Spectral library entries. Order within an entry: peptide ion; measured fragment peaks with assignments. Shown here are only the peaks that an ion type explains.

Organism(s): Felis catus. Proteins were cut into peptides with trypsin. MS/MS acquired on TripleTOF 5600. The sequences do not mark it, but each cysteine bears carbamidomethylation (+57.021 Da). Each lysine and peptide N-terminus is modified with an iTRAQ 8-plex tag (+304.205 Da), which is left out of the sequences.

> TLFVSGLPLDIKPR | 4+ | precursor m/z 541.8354
175.116 11 y1
183.150 18 int LP-CO
211.145 14 int LP
255.147 18 y2-NH3
305.210 16 intact tag
406.262 47 b1
409.281 15 y4++
491.343 18 a2
501.338 27 b2-H2O
519.345 71 b2
523.334 16 y6++
638.415 23 a3
661.415 9 int DIK
666.406 100 b3
700.424 12 y10++
765.470 26 b4
817.570 30 y4
871.553 13 int PLDIK
909.540 25 b6
932.579 21 y5
1045.657 28 y6
1142.719 80 y7
Confidence in the match: secure

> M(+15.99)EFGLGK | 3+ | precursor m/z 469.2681
102.054 7 immonium E
451.325 29 y1
452.249 84 b1
508.339 100 y2
517.296 8 b2-CH4SO
553.297 21 a2
581.292 69 b2
621.418 12 y3
678.450 18 y4
700.365 9 a3
721.387 25 b4-CH4SO
728.356 12 b3
785.384 35 b4
Confidence in the match: secure

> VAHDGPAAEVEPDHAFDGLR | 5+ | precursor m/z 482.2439
102.055 7 immonium E
110.072 100 immonium H
158.093 17 y1-NH3
175.120 30 y1
225.100 10 int HD-CO
240.134 6 int PAA
253.092 21 int HD
288.204 8 y2
305.211 8 intact tag
310.116 6 int HDG
324.129 10 int AHD
345.226 50 y3
376.284 7 a1
404.277 50 b1
475.317 52 b2
584.390 5 a3
607.317 26 y5
612.375 12 b3
678.353 34 y6
727.396 30 b4
784.424 48 b5
815.422 8 y7
881.472 25 b6
952.510 16 b7
1027.496 8 y9
Confidence in the match: secure

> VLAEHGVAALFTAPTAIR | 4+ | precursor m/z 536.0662
110.071 85 immonium H
175.122 58 y1
359.243 32 y3
404.285 67 b1
427.754 64 b5++
456.263 100 b6++
460.288 58 y4
541.325 50 b8++
557.338 35 y5
576.837 32 b9++
717.445 59 b4
729.430 36 y7
832.475 58 b14-H2O++
1010.597 48 b7
Confidence in the match: secure

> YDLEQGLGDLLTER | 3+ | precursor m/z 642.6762
136.075 34 immonium Y
175.118 49 y1
286.138 22 int LGD
305.211 49 intact tag
405.212 27 y3
468.271 48 b1
518.296 31 y4
583.313 75 b2
631.367 36 y5
668.384 34 a3
746.399 31 y6
803.431 100 y7
825.427 71 b4
953.487 22 b5
973.521 31 y9
1010.512 53 b6
Confidence in the match: secure